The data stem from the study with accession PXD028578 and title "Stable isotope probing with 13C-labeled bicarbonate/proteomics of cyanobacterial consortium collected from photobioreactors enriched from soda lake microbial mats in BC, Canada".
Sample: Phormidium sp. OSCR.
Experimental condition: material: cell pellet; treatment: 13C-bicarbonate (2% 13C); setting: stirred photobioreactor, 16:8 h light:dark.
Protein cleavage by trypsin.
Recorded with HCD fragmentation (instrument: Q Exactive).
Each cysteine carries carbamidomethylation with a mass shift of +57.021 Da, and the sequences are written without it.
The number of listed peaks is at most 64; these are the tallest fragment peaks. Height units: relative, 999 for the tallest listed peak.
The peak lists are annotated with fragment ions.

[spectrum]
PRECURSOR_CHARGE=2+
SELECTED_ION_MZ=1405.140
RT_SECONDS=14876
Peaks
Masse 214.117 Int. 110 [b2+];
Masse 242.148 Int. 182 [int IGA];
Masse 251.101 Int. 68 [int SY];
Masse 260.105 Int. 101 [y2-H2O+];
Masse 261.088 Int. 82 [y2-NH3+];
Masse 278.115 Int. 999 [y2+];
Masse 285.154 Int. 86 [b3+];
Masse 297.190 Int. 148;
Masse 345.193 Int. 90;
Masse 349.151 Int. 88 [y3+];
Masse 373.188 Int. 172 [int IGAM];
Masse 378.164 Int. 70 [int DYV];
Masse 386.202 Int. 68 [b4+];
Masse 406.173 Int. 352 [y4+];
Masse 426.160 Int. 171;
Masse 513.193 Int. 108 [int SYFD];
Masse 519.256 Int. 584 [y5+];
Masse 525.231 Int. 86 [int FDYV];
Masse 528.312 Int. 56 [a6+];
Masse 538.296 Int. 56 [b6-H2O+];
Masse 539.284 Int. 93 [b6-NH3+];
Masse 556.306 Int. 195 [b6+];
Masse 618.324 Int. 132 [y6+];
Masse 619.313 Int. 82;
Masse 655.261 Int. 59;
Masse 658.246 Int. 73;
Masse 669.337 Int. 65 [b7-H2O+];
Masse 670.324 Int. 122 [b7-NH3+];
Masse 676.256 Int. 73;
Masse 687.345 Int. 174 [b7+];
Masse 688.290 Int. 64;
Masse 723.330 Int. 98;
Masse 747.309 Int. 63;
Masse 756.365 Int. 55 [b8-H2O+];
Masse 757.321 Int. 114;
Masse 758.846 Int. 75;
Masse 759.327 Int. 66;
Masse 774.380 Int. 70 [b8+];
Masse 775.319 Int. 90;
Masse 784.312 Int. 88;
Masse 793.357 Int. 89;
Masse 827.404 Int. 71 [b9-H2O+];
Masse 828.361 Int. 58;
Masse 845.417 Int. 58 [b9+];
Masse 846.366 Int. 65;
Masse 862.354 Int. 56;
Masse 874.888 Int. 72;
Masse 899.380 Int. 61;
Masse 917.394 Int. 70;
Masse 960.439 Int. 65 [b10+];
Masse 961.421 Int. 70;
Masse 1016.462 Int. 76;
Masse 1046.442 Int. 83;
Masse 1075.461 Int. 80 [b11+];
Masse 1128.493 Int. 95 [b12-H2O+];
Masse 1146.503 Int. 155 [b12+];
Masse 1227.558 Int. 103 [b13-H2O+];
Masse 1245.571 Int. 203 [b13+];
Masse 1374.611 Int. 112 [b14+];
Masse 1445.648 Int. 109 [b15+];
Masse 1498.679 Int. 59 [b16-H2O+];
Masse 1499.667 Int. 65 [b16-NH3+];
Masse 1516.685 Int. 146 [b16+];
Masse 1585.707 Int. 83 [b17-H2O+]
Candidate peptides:
- NVATGLMSADDAVEAASYFDYVIGAMQ	99%
Theoretical neutral mass: 2808.2622 Da | Backbone bonds with an ion: 19 of 26